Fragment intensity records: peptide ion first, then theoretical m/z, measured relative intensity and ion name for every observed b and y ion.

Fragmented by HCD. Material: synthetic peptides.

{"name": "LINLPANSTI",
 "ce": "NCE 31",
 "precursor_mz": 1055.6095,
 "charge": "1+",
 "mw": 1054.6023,
 "mass": [227.175, 233.150, 341.218, 434.225, 454.302, 505.262, 551.355, 602.314, 715.398, 823.467],
 "intensity": [0.160, 0.040, 0.790, 0.030, 0.080, 0.020, 0.030, 1.000, 0.110, 0.030],
 "assignment": ["b2", "y2", "b3", "y4", "b4", "y5", "b5", "y6", "y7", "b8"]}

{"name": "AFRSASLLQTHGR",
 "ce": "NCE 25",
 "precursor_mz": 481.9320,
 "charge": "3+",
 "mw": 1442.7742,
 "mass": [175.119, 185.103, 219.113, 232.140, 235.627, 299.656, 310.661, 356.198, 367.203, 369.199, 375.214, 412.741, 423.745, 456.257, 462.246, 470.247, 487.775, 533.283, 538.298, 598.306, 606.828, 620.315, 635.339, 711.390, 733.399, 846.483, 974.542, 1075.589],
 "intensity": [0.060, 0.070, 0.020, 0.120, 0.120, 0.130, 0.030, 0.200, 0.120, 0.290, 0.020, 0.020, 0.100, 0.010, 0.020, 0.900, 0.070, 0.030, 0.040, 0.850, 0.030, 0.280, 0.020, 0.180, 1.000, 0.350, 0.050, 0.030],
 "assignment": ["y1", "y3²⁺", "b2", "y2", "y4²⁺", "y5²⁺", "b6²⁺", "y6²⁺", "b7²⁺", "y3", "b3", "y7²⁺", "b8²⁺", "y8²⁺", "b4", "y4", "b9²⁺", "b5", "b10²⁺", "y5", "b11²⁺", "b6", "b12²⁺", "y6", "b7", "b8", "b9", "b10"]}

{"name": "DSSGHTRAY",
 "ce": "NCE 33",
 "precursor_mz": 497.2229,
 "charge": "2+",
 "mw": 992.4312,
 "mass": [182.081, 203.066, 324.167, 352.677, 371.167, 396.193, 406.686, 409.219, 439.709, 510.267, 647.326, 704.347, 791.379],
 "intensity": [0.280, 0.270, 0.680, 0.550, 0.270, 0.920, 0.210, 0.290, 0.710, 1.000, 0.470, 0.940, 0.970],
 "assignment": ["y1", "b2", "y5²⁺", "y6²⁺", "b7²⁺", "y7²⁺", "b8²⁺", "y3", "y8²⁺", "y4", "y5", "y6", "y7"]}

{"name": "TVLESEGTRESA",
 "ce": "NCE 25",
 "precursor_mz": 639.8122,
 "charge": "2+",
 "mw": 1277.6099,
 "mass": [177.087, 201.123, 306.130, 314.207, 418.691, 443.250, 462.231, 483.212, 487.251, 530.282, 539.754, 551.772, 563.278, 589.288, 595.288, 620.300, 659.325, 716.346, 749.342, 817.394, 836.374, 965.417, 973.495, 1078.501, 1102.537],
 "intensity": [0.070, 0.750, 0.030, 0.270, 0.020, 0.180, 0.080, 0.020, 0.020, 0.050, 0.510, 0.090, 0.060, 0.020, 0.110, 0.380, 0.050, 0.010, 0.210, 0.010, 0.820, 0.620, 0.080, 1.000, 0.080],
 "assignment": ["y2", "b2", "y3", "b3", "y8²⁺", "b4", "y4", "y9²⁺", "b9²⁺", "b5", "y10²⁺", "b10²⁺", "y5", "y11²⁺", "b11²⁺", "y6", "b6", "b7", "y7", "b8", "y8", "y9", "b9", "y10", "b10"]}

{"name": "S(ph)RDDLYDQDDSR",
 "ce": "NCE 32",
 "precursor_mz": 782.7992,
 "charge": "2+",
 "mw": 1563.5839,
 "mass": [175.119, 262.151, 377.178, 492.205, 620.263, 621.249, 699.300, 735.290, 898.354, 945.335, 1011.438, 1073.394, 1126.465, 1188.421, 1241.492, 1303.447],
 "intensity": [0.050, 1.000, 0.170, 0.020, 0.360, 0.050, 0.170, 0.090, 0.100, 0.030, 0.220, 0.020, 0.090, 0.030, 0.090, 0.030],
 "assignment": ["y1", "y2", "y3", "y4", "y5", "y10²⁺", "y11²⁺", "y6", "y7", "b7", "y8", "b8", "y9", "b9", "y10", "b10"]}

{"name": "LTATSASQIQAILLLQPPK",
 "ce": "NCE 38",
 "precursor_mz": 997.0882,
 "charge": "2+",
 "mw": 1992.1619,
 "mass": [147.113, 215.139, 244.166, 341.218, 387.224, 469.277, 545.293, 582.361, 695.445, 760.384, 808.529, 873.468, 921.613, 992.650, 1072.563, 1120.709, 1233.793],
 "intensity": [0.040, 0.080, 0.310, 1.000, 0.020, 0.040, 0.020, 0.040, 0.060, 0.020, 0.060, 0.010, 0.040, 0.050, 0.020, 0.060, 0.030],
 "assignment": ["y1", "b2", "y2", "y3", "b4", "y4", "b6", "y5", "y6", "b8", "y7", "b9", "y8", "y9", "b11", "y10", "y11"]}

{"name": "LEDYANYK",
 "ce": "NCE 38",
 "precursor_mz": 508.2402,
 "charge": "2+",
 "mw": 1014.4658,
 "mass": [147.113, 243.134, 310.176, 358.161, 424.219, 495.256, 658.320, 773.346, 902.389],
 "intensity": [0.560, 0.400, 1.000, 0.150, 0.740, 0.590, 0.450, 0.580, 0.370],
 "assignment": ["y1", "b2", "y2", "b3", "y3", "y4", "y5", "y6", "y7"]}

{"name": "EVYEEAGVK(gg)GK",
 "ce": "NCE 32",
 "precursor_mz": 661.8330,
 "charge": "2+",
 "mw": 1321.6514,
 "mass": [147.113, 204.134, 229.118, 392.182, 446.272, 521.224, 545.341, 547.777, 602.362, 650.267, 673.399, 802.442, 931.484, 1094.548],
 "intensity": [0.070, 0.280, 0.480, 0.120, 0.720, 0.060, 0.180, 0.110, 0.820, 0.050, 0.910, 0.970, 1.000, 0.860],
 "assignment": ["y1", "y2", "b2", "b3", "y3", "b4", "y4", "y9²⁺", "y5", "b5", "y6", "y7", "y8", "y9"]}